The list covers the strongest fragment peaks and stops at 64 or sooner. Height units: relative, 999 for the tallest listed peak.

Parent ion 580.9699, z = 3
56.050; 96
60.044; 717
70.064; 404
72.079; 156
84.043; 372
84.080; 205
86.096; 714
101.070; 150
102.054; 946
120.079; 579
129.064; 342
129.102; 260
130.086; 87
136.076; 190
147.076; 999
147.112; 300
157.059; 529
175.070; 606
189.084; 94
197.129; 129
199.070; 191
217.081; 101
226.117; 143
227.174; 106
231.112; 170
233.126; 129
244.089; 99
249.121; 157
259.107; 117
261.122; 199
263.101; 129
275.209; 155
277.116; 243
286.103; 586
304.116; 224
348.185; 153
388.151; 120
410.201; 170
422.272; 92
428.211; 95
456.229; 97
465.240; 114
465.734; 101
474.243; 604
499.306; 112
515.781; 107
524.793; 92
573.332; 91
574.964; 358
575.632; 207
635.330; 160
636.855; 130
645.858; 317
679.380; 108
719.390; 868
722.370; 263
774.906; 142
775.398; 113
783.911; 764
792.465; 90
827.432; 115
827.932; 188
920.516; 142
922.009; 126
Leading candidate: SSEFELQQLEQFKK (confidence 99%)
Formula: C78H121N19O26; Theoretical neutral mass: 1739.8730 Da; Explained intensity: 71%; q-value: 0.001; Neutral mass: 1739.888 Da; Residues the ladder does not order: E5-L6, E10-Q11
Explained peaks:
60.044 → a1
84.043 → immonium E-H2O
84.080 → immonium K-NH3
86.096 → immonium L/I
101.070 → immonium Q
102.054 → immonium E
120.079 → immonium F
129.102 → y1-H2O
130.086 → y1-NH3
147.076 → a2
147.112 → y1
157.059 → b2-H2O
175.070 → b2
199.070 → int SE-H2O
217.081 → int SE
249.121 → int EF-CO
259.107 → int EF-H2O
275.209 → y2
277.116 → int EF
286.103 → b3-H2O
304.116 → b3
422.272 → y3
515.781 → y8-H2O 2+
524.793 → y8 2+
574.964 → precursor-H2O 3+
636.855 → y10-H2O 2+
645.858 → y10 2+
679.380 → y5
719.390 → y11 2+
774.906 → y12-H2O 2+
775.398 → y12-NH3 2+
783.911 → y12 2+
792.465 → y6
827.432 → y13 2+
827.932 → y13 2+ M+1
920.516 → y7

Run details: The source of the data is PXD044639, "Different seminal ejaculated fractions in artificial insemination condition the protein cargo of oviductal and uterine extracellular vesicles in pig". Organism: Sus scrofa domesticus. Sample details: strain: Large White x Landrace crossbred sows; time: day 6 after onset of estrus or insemination; method: Agilent 6550 Q-TOF, reversed-phase C18, positive ESI, auto MS/MS. The sample was digested using trypsin. The method of fragmentation was CID.